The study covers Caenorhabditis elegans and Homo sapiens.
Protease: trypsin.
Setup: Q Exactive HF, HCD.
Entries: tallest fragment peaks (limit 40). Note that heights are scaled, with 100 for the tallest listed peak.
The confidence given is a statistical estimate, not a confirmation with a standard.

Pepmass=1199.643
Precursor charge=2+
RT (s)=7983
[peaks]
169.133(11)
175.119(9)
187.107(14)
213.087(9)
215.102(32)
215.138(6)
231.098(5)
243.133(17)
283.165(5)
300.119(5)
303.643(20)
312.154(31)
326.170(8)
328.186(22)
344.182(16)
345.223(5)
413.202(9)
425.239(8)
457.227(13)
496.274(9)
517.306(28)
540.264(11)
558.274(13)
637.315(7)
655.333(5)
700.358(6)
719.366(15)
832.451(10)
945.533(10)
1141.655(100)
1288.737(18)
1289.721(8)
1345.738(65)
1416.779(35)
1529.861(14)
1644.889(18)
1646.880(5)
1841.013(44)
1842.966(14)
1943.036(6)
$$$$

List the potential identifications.
DVLETPVDLAGFPVLLSDTAGLR (prob. 99%)

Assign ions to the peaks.
175.12 = y1 +R | 345.22 = y3 +GL | 517.31 = y5 +TA | 719.37 = y7 +SD | 832.45 = y8 +L | 945.53 = y9 +L | 1141.66 = y11 +PV | 1345.74 = y13 +GF | 1416.78 = y14 +A | 1529.86 = y15 +L | 1644.89 = y16 +D | 1841.01 = y18 +PV | 215.10 = b2 +DV | 328.19 = b3 +L | 457.23 = b4 +E | 558.27 = b5 +T | 655.33 = b6 +P | 540.26 = b5-18 | 637.32 = b6-18 | 187.11 = a2 | 213.09 = internal ET-18 | 215.14 = internal LE-28 | 231.10 = internal ET | 243.13 = internal LE | 312.15 = internal PVD | 326.17 = internal LET-18 | 344.18 = internal LET | 413.20 = internal TPVD | 425.24 = internal PVDL | 496.27 = internal PVDLA

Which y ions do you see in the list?
y1, y3, y5, y7, y8, y9, y11, y13, y14, y15, y16 and y18.

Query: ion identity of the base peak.
The m/z 1141.655 peak is y11, meaning the last 11 residues (PVLLSDTAGLR), charge 1+.

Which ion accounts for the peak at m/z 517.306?
m/z 517.306 = y5; the last 5 residues (TAGLR), charge 1+.